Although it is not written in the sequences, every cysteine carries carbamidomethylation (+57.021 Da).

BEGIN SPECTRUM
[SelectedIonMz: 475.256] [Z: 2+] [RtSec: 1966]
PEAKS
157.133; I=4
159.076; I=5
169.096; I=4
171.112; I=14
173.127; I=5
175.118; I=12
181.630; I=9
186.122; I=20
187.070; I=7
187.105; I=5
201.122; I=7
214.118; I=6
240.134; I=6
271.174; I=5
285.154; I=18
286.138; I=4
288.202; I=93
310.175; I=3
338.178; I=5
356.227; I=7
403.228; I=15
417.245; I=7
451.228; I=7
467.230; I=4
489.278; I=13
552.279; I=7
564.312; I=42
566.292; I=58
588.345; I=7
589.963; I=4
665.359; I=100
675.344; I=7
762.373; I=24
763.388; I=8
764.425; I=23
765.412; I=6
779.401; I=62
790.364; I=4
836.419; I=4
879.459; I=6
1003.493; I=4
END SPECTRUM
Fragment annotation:
665.359  y5
288.202  y2
779.401  y6
566.292  y4
762.373  y6-NH3
186.122  internal NV-CO
285.154  b3
403.228  y3
171.112  b2
175.118  y1
214.118  internal NV
271.174  y2-NH3
Leading candidate: GLNVYDIR - 99%
Modified residues: none
Explained intensity: 66%
Bonds covered: 6 of 7
Source protein: Vacuolar serine-type carboxypeptidase ATG42 (ATG42, P38109)
Observed mass: 948.497 Da
Order not shown by the fragments: G1-L2

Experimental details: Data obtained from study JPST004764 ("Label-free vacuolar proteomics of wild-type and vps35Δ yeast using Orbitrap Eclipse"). Species sampled: Saccharomyces cerevisiae. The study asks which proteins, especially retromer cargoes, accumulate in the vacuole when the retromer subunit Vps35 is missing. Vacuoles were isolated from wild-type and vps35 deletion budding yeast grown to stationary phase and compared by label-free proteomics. Enzyme used for proteolysis: trypsin. Acquired on Orbitrap Eclipse with HCD.